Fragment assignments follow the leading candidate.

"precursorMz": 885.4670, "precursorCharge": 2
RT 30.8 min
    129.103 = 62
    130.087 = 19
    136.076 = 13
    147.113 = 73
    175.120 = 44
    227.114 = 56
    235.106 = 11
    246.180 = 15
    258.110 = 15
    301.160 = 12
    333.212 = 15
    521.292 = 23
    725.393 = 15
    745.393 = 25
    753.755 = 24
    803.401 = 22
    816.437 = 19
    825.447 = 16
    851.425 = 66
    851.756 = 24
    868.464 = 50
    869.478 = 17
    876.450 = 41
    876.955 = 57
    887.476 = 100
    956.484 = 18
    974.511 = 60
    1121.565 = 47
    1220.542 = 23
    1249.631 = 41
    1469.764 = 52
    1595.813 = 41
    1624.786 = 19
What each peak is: 129.103 -> y1-18, 130.087 -> y1-17, 147.113 -> y1, 235.106 -> internal SF, 246.180 -> y2, 301.160 -> b2, 333.212 -> y3, 521.292 -> y5, 745.393 -> b6, 803.401 -> b15-18^2, 816.437 -> b7, 869.478 -> b8-18, 876.450 -> precursor-18^2, 876.955 -> precursor-17^2, 887.476 -> b8, 956.484 -> b9-18, 974.511 -> b9, 1121.565 -> b10, 1249.631 -> b11, 1469.764 -> y14
Candidate sequences: {"(cam)-SRPFTVAASFQSTSVK": 0.55}
Observed mass: 1768.919 Da

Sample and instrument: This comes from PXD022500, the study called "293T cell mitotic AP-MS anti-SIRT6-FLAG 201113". Species sampled: Homo sapiens. Recorded for this sample: strain: HEK293T; material: cells; treatment: paclitaxel (mitotic arrest); time: mitosis; medium: DMEM with 10% fetal bovine serum; extract: anti-FLAG immunoprecipitation, in-gel digest. The digest was prepared with trypsin. Which instrument and fragmentation? Q Exactive HF and HCD.